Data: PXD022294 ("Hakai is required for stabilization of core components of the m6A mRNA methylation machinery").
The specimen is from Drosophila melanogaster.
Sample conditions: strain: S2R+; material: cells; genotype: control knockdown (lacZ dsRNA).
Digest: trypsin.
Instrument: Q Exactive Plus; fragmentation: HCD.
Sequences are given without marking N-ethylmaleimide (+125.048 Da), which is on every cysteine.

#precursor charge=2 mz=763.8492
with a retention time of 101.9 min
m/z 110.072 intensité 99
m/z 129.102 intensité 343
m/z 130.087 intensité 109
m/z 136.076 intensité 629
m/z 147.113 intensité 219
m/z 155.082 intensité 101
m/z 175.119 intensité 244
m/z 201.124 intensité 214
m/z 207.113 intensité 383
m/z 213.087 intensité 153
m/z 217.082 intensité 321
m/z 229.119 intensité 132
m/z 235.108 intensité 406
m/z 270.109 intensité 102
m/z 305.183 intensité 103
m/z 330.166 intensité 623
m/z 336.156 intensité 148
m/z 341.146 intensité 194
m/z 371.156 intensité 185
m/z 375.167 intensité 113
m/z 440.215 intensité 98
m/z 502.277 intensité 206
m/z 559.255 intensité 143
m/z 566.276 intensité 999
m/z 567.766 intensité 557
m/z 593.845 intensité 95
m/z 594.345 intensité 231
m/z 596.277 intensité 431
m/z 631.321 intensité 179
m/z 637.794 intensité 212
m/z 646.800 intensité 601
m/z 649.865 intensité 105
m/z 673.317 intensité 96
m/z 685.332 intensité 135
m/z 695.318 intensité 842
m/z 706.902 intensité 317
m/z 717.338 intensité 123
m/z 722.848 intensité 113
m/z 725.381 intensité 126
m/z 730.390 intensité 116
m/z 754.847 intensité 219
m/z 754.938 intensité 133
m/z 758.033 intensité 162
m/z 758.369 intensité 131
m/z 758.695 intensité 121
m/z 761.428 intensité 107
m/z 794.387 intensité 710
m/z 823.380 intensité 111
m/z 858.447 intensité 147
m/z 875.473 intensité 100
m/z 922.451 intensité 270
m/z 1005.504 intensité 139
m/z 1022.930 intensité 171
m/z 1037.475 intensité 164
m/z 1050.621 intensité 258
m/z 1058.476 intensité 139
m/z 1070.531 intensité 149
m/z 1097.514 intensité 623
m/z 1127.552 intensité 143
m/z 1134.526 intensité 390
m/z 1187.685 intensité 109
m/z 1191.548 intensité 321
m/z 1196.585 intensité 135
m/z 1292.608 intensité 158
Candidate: YATGPDQVEPM(+15.99)FR
Confidence in the match: 0.99
Organism: Drosophila melanogaster
Precursor neutral mass: 1525.684 Da
Peak identities: Y immonium (136.076), int GP (155.082), y1 (175.119), int VE-CO (201.124), a2 (207.113), int PD (213.087), int VE (229.119), b2 (235.108), int GPD (270.109), b3 (336.156), int PDQ (341.146), int TGPD (371.156), b4-H2O (375.167), int PDQV (440.215), y4-CH4SO (502.277), y9-NH3++ (559.255), y4 (566.276), y9++ (567.766), y10++ (596.277), y5-CH4SO (631.321), y11-H2O++ (637.794), y11++ (646.800), y12-H2O++ (673.317), y5 (695.318), y6-CH4SO (730.390), precursor-H2O++ (754.847), y6 (794.387), y7-CH4SO (858.447), y7 (922.451), y8 (1037.475), b10 (1058.476), y9-CH4SO (1070.531), y10-CH4SO (1127.552), y9 (1134.526), y10 (1191.548)